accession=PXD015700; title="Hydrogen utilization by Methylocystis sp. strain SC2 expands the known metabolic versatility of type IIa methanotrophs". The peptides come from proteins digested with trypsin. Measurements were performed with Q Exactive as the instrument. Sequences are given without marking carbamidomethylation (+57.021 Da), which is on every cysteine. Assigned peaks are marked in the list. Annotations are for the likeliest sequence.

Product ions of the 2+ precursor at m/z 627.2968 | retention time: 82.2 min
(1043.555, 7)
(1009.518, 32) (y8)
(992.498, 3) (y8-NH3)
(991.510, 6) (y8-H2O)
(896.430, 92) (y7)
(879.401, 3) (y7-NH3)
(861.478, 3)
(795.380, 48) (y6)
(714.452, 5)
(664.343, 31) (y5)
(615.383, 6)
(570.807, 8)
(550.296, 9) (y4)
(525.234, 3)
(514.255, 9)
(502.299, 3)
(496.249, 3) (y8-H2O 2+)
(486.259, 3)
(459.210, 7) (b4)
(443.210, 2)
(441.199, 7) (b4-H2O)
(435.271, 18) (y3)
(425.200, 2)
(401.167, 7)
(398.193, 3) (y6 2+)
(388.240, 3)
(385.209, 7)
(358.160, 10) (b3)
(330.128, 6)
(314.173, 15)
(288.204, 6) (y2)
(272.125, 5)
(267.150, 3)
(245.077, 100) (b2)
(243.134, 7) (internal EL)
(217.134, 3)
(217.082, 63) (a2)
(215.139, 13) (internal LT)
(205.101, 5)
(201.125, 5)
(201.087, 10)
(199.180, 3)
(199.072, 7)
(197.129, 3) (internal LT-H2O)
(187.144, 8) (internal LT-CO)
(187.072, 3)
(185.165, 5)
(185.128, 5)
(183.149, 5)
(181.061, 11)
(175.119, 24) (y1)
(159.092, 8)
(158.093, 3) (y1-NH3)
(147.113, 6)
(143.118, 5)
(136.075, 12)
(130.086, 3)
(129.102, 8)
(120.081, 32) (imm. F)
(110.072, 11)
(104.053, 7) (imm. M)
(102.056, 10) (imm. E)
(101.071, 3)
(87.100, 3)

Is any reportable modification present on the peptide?
Modifications to report: none.

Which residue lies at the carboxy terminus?
R = arginine.

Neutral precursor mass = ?
The neutral mass is 1252.579 Da, from (m/z − 1.00728) × 2.

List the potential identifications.
* DELTMNDFLR | 0.99